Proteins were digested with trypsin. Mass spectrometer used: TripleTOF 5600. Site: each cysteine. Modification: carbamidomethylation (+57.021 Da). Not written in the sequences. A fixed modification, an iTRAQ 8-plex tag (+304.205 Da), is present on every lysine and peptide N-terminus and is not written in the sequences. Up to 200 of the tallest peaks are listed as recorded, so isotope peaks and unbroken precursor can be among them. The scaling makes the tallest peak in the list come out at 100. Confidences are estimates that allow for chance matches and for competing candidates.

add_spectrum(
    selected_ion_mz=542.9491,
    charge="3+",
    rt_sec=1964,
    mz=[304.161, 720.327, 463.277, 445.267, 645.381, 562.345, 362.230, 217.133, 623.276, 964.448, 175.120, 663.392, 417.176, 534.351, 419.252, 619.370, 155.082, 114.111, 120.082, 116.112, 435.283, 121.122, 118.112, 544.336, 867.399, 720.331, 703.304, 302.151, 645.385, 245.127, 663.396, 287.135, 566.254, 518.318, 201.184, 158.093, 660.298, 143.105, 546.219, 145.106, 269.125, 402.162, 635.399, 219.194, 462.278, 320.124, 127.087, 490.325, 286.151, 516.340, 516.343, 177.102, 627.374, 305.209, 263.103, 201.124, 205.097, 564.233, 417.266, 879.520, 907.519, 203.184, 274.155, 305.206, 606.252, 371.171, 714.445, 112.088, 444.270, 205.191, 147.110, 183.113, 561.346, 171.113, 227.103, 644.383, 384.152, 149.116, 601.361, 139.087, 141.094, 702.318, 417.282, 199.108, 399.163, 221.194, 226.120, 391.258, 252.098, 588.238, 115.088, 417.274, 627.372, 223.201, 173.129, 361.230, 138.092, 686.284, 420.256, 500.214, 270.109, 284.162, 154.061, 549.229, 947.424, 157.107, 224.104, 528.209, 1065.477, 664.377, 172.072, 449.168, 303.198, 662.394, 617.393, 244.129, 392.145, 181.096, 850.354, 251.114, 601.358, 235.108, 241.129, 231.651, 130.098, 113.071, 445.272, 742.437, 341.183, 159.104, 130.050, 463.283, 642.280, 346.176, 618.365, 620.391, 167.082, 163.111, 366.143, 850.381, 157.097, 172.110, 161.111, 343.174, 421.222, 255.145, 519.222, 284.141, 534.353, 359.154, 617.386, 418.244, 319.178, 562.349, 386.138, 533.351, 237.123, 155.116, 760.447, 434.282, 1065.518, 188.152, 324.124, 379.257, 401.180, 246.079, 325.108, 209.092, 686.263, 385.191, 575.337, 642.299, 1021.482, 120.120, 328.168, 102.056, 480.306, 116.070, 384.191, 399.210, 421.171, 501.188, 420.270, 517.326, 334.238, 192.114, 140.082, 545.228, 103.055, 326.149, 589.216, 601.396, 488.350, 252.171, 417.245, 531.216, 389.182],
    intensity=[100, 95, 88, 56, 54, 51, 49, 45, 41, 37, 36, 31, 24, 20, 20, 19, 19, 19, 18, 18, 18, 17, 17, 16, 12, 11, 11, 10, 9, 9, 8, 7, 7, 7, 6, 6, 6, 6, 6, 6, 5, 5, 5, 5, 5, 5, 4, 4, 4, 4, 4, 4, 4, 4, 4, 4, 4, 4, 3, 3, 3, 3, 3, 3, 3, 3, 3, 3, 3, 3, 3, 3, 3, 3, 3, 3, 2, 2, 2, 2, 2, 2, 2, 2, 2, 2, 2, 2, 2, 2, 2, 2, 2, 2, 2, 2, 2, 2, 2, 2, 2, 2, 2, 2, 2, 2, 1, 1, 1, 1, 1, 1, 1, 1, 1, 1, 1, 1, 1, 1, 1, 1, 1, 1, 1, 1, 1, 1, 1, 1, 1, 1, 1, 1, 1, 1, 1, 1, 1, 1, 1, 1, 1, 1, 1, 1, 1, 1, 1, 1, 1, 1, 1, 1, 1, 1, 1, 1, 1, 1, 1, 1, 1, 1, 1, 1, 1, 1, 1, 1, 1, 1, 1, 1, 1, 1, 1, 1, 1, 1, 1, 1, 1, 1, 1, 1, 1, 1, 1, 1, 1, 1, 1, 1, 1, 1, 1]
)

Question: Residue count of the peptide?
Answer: Number of residues: 12.

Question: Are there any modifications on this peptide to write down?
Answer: Modifications to report: none.

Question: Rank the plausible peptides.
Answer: {"GTVTPFPGFDER": "almost certain"}

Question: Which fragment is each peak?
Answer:
  102.056 imm(E)
  112.088 imm(R-NH3)
  114.111 reporter
  116.112 reporter
  118.112 reporter
  120.120 reporter
  121.122 reporter
  127.087 int PG-CO
  155.082 int PG
  157.107 y1-H2O
  158.093 y1-NH3
  171.113 int TP-CO
  173.129 int TV-CO
  175.120 y1
  177.102 int GF-CO
  181.096 int TP-H2O
  183.113 int TV-H2O
  199.108 int TP
  201.124 int TV
  205.097 int GF
  217.133 int PF-CO
  235.108 int FD-CO
  245.127 int PF
  263.103 int FD
  286.151 y2-H2O
  287.135 y2-NH3
  302.151 int FPG
  304.161 y2
  305.209 cleaved tag
  320.124 int GFD
  334.238 a1
  346.176 int TPF
  362.230 b1
  392.145 int FDE
  401.180 y3-H2O
  402.162 y3-NH3
  417.176 int PGFD
  435.283 a2
  445.267 b2-H2O
  449.168 int GFDE
  463.277 b2
  534.351 a3
  546.219 int PGFDE
  549.229 y4-NH3
  562.345 b3
  566.254 y4
  606.252 y5-NH3
  623.276 y5
  635.399 a4
  645.385 b4-H2O
  663.396 b4
  702.318 y6-H2O
  703.304 y6-NH3
  720.331 y6
  742.437 b5-H2O
  760.447 b5
  850.381 y7-NH3
  867.399 y7
  879.520 a6
  907.519 b6
  947.424 y8-NH3
  964.448 y8
  1065.477 y9

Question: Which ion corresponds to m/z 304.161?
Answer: The m/z 304.161 peak is y2, meaning the last 2 residues (ER), charge 1+.